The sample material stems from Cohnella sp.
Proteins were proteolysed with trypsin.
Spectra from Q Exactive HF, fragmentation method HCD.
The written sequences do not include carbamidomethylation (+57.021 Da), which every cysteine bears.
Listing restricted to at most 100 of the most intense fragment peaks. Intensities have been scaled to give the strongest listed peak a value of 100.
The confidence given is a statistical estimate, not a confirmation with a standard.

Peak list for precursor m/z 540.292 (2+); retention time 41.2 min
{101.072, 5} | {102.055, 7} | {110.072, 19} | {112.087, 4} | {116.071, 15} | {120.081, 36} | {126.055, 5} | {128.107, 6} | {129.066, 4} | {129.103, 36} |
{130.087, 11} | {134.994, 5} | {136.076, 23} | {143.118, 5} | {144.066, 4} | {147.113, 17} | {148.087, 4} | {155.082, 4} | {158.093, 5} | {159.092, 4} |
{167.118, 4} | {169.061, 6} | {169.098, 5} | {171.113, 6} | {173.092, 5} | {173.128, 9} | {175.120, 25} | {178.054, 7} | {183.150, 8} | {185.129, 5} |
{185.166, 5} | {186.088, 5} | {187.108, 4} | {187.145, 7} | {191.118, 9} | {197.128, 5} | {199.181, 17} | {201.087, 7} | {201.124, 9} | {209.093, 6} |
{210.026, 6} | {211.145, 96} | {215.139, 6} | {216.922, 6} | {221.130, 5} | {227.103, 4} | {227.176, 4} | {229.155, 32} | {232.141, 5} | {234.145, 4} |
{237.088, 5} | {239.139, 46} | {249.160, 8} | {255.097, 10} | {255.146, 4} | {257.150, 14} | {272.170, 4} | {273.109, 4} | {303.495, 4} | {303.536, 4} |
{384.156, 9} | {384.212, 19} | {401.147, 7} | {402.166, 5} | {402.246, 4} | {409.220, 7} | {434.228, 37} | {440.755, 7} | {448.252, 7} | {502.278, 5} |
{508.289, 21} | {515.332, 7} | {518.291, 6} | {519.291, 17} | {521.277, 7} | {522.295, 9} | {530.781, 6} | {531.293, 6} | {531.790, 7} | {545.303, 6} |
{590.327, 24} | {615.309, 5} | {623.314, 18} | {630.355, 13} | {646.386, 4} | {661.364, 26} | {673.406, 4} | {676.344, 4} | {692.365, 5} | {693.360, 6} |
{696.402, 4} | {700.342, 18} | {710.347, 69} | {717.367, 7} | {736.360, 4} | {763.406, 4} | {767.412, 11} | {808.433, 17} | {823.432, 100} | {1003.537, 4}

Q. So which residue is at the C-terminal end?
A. The residue is arginine (R).

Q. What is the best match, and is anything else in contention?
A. [Acetyl]-TIISDVYAR (confidence 99%)

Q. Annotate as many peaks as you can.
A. 112.087 (imm R-NH3) | 116.071 (a1) | 136.076 (imm Y) | 144.066 (b1) | 158.093 (y1-NH3) | 175.120 (y1) | 229.155 (a2) | 239.139 (b2-H2O) | 257.150 (b2) | 409.220 (y3) | 508.289 (y4) | 623.314 (y5) | 710.347 (y6) | 823.432 (y7)

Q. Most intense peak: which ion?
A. At m/z 823.432 the ion is y7, which denotes the last 7 residues (ISDVYAR), charge 1+.

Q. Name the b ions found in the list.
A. b1 and b2.

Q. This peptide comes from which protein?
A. Enolase (eno, A0ABT6TPL8, Cohnella hashimotonis), residues 2 to 10.